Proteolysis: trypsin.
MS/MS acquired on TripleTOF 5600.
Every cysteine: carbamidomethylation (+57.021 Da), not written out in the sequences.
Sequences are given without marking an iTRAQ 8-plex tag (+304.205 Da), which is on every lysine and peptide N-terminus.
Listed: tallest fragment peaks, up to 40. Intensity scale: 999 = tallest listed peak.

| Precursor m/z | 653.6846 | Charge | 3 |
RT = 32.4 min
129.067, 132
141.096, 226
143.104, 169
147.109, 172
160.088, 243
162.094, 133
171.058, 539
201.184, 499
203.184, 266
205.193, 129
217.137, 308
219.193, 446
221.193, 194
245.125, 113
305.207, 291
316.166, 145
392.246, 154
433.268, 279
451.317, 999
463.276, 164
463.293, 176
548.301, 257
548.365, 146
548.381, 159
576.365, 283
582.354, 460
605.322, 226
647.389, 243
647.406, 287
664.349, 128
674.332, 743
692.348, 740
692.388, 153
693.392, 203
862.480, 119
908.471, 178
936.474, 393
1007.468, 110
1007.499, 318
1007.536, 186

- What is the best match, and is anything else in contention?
  QDGSPFAIEQMK
Conf.: confident, 99%

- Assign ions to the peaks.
  int(PFA) at 316.166 | b(1) at 433.268 | y(1) at 451.317 | b(2) at 548.301 | y(2) at 582.354 | b(3) at 605.322 | b(4)-H2O at 674.332 | b(4) at 692.348 | y(3)-NH3 at 693.392 | a(6) at 908.471 | b(6) at 936.474 | b(7) at 1007.499

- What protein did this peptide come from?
  3-hydroxyisobutyryl-CoA hydrolase, mitochondrial (Hibch, Q8QZS1), residues 285 to 296.